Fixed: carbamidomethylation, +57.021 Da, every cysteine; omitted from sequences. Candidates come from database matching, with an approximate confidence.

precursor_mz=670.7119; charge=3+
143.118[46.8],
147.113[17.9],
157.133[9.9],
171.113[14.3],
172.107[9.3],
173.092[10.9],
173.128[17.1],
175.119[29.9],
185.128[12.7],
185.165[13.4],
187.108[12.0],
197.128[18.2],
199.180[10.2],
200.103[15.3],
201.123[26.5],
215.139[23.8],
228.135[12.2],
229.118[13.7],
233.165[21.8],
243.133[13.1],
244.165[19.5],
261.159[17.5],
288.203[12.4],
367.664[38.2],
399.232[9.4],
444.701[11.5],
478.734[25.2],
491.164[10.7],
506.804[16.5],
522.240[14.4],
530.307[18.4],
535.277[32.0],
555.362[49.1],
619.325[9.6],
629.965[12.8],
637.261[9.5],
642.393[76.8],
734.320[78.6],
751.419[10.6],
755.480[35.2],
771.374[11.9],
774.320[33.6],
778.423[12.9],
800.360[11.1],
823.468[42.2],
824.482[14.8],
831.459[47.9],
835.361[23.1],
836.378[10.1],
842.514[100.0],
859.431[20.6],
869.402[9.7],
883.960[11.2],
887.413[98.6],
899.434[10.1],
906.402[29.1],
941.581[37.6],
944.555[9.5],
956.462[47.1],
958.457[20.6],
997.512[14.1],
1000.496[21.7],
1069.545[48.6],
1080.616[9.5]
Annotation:
m/z 175.119: y1
m/z 288.203: y2
m/z 555.362: y5
m/z 642.393: y6
m/z 755.480: y7
m/z 842.514: y8
m/z 941.581: y9
m/z 243.133: b2
m/z 399.232: b3
m/z 899.434: b8
m/z 956.462: b9
m/z 478.734: b9++
m/z 1069.545: b10
m/z 535.277: b10++
m/z 619.325: b12-H2O++
m/z 215.139: a2
Candidate sequences:
#1 ELRPGSCVGLVSISPGILR (prob. 99%)
Calculated mass: 2009.1092 Da; Backbone bonds with an ion: 11 of 18; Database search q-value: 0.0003; Neutral mass: 2009.114 Da

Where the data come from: The sample: organism: Synechococcus; treatment: uninfected. Proteins were subjected to digestion with trypsin. Fragmentation by HCD; spectra measured on Q Exactive.